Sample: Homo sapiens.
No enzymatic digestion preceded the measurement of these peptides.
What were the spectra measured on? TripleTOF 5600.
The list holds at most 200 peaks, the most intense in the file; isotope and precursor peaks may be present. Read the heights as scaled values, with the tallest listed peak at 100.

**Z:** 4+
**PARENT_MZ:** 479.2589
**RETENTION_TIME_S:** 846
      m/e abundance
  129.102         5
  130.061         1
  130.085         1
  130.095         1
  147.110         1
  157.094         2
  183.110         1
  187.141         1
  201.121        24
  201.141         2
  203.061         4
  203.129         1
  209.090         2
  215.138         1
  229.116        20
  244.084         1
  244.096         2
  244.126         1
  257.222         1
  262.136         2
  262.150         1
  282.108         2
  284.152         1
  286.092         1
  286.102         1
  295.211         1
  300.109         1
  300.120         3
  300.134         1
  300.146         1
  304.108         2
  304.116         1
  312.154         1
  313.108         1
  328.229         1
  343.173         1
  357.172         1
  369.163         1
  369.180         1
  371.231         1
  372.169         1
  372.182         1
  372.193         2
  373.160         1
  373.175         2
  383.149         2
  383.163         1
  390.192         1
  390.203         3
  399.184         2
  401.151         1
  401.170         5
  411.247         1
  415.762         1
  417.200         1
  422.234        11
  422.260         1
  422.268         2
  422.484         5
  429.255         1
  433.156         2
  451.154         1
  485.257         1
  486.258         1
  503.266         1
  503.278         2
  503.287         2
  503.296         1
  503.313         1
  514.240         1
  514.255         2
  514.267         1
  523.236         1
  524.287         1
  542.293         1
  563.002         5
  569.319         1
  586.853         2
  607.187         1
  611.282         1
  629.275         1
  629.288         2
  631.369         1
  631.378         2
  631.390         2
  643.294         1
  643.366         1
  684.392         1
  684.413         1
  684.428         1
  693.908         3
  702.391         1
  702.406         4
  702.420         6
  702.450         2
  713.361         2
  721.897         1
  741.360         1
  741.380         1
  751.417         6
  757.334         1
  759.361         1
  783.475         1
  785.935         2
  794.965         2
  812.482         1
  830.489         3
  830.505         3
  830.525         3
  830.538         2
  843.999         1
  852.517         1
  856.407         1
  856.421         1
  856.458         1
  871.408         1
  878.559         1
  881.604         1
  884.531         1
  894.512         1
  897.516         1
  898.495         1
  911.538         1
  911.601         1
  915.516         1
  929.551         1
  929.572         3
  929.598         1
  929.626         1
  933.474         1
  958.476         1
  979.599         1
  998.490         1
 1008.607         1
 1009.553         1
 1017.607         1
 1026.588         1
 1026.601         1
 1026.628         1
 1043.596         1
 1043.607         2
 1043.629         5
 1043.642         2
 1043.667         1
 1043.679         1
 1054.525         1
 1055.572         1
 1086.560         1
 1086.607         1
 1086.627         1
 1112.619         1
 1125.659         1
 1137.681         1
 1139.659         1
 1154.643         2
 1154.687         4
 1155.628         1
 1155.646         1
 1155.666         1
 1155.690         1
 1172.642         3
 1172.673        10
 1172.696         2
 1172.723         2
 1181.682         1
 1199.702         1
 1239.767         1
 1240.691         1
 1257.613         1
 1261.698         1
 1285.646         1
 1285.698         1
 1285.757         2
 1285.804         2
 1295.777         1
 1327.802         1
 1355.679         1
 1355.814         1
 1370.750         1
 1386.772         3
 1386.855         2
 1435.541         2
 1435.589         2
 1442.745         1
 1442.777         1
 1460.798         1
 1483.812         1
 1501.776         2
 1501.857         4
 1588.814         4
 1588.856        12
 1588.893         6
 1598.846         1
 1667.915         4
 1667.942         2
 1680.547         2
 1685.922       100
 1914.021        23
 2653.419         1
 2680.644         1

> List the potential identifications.
- VEPSDTIENVKAKIQDK, probability 0.99

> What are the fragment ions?
147.110 [y(1)], 262.136 [y(2)], 390.203 [y(3)], 503.278 [y(4)], 631.378 [y(5)], 702.420 [y(6)], 830.505 [y(7)], 415.762 [y(7)^2], 929.572 [y(8)], 1043.629 [y(9)], 1172.673 [y(10)], 586.853 [y(10)^2], 1285.757 [y(11)], 643.366 [y(11)^2], 429.255 [y(11)^3], 1386.772 [y(12)], 693.908 [y(12)^2], 1501.857 [y(13)], 751.417 [y(13)^2], 1588.856 [y(14)], 1685.922 [y(15)], 422.234 [y(15)^4], 229.116 [b(2)], 629.275 [b(6)], 871.408 [b(8)], 129.102 [y(1)-H2O], 130.085 [y(1)-NH3], 244.126 [y(2)-H2O], 372.193 [y(3)-H2O], 373.175 [y(3)-NH3], 485.257 [y(4)-H2O], 486.258 [y(4)-NH3], 684.413 [y(6)-H2O], 812.482 [y(7)-H2O], 911.538 [y(8)-H2O], 1026.588 [y(9)-NH3], 1154.643 [y(10)-H2O], 1155.628 [y(10)-NH3], 1483.812 [y(13)-H2O], 785.935 [y(14)-H2O^2], 1667.915 [y(15)-H2O], 611.282 [b(6)-H2O], 201.121 [a(2)], 1914.021 [prec], 187.141 [internal TI-CO], 215.138 [internal TI], 244.096 [internal EN], 282.108 [internal PSD-H2O], 286.102 [internal SDT-H2O], 300.120 [internal PSD], 304.116 [internal SDT], 357.172 [internal IEN], 401.170 [internal PSDT], 417.200 [internal SDTI], 514.255 [internal PSDTI], 643.294 [internal PSDTIE], 422.484 [y(15)^4 13C], 1155.646 [y(10)-H2O 13C]